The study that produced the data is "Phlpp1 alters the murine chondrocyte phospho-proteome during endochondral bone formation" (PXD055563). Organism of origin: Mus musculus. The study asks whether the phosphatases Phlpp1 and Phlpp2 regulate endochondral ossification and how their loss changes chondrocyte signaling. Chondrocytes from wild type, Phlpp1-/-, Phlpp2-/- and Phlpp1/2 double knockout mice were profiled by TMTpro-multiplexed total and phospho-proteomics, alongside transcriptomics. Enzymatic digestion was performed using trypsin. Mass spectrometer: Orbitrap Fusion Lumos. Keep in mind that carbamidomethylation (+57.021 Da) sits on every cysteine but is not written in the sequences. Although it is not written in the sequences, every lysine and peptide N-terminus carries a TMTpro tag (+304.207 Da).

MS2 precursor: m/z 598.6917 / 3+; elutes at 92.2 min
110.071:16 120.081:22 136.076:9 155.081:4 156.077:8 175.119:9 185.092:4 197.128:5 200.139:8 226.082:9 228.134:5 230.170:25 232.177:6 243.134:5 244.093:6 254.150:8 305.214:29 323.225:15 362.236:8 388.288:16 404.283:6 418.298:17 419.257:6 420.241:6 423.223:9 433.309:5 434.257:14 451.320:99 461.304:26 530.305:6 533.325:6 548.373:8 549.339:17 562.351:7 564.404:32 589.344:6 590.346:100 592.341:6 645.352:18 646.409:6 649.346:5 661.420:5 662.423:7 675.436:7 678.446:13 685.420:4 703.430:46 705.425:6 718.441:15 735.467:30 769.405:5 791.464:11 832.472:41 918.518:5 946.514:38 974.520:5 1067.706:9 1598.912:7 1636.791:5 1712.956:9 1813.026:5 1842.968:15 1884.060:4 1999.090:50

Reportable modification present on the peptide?
No, none.

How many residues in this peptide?
It has 11 residues.

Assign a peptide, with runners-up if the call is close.
1) GVEIENLGNLK | 0.99

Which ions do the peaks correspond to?
| m/z | ion |
|---|---|
| 451.320 | y1 |
| 564.404 | y2 |
| 678.446 | y3 |
| 735.467 | y4 |
| 362.236 | b1 |
| 461.304 | b2 |
| 590.346 | b3 |
| 703.430 | b4 |
| 832.472 | b5 |
| 946.514 | b6 |
| 661.420 | y3-NH3 |
| 718.441 | y4-NH3 |
| 685.420 | b4-H2O |
| 433.309 | a2 |
| 562.351 | a3 |
| 675.436 | a4 |
| 918.518 | a6 |
| 200.139 | internal-NL-CO |
| 226.082 | internal-EN-H2O |
| 228.134 | internal-NL |
| 243.134 | internal-EI |
| 244.093 | internal-EN |
| 305.214 | tag ion |

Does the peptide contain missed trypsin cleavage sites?
No missed sites.

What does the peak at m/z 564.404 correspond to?
mz=564.404; ion=y2; description=the last 2 residues (LK), charge 1+

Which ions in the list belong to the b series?
b1, b2, b3, b4, b5 and b6.

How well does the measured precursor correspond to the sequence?
Calculated m/z: 598.6921; error: -0.6 ppm.